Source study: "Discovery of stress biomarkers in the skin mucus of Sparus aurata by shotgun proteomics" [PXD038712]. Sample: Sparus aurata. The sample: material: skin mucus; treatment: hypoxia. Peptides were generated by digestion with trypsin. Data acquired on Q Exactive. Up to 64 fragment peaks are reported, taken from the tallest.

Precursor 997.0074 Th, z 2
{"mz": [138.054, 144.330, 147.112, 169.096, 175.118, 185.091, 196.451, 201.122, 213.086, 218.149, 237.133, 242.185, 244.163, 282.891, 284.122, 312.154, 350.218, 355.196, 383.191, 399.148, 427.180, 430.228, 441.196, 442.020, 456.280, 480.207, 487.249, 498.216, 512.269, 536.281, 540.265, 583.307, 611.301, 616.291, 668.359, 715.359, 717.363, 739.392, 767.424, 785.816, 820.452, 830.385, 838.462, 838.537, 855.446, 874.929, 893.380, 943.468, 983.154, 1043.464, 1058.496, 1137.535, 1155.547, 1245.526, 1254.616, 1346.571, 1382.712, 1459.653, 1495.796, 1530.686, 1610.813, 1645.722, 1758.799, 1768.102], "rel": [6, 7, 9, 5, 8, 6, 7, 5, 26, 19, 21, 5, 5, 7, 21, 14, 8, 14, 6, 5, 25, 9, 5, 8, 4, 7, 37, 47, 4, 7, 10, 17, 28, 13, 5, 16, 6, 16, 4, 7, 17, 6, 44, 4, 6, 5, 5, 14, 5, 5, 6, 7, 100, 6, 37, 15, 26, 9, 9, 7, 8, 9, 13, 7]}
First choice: APDVDIKVPDIDVEGPDAK [high, 99%]
Precursor mass error: -2.5 ppm | Matched intensity: 77% | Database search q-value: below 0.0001 | Observed mass: 1992.000 Da | Stretches of unproven order: A1-P2, P16-D17
Ion assignments:
m/z 147.112: y1+
m/z 169.096: b2+
m/z 185.091: PD-CO internal
m/z 201.122: y2-NH3+
m/z 213.086: PD internal
m/z 218.149: y2+
m/z 242.185: IK internal
m/z 284.122: b3+
m/z 312.154: PDV internal
m/z 355.196: a4+
m/z 383.191: b4+
m/z 399.148: EGPD internal
m/z 427.180: PDVD internal
m/z 430.228: y4+
m/z 441.196: PDID internal
m/z 456.280: VDIK internal
m/z 480.207: b5-H2O+
m/z 487.249: y5+
m/z 498.216: b5+
m/z 540.265: PDVDI internal
m/z 583.307: a6+
m/z 611.301: b6+
m/z 616.291: y6+
m/z 668.359: PDVDIK internal
m/z 715.359: y7+
m/z 739.392: b7+
m/z 820.452: b8-H2O+
m/z 830.385: y8+
m/z 838.462: b8+
m/z 855.446: y16++
m/z 943.468: y9+
m/z 1058.496: y10+
m/z 1137.535: y11-H2O+
m/z 1155.547: y11+
m/z 1254.616: y12+
m/z 1382.712: y13+
m/z 1495.796: y14+
m/z 1610.813: y15+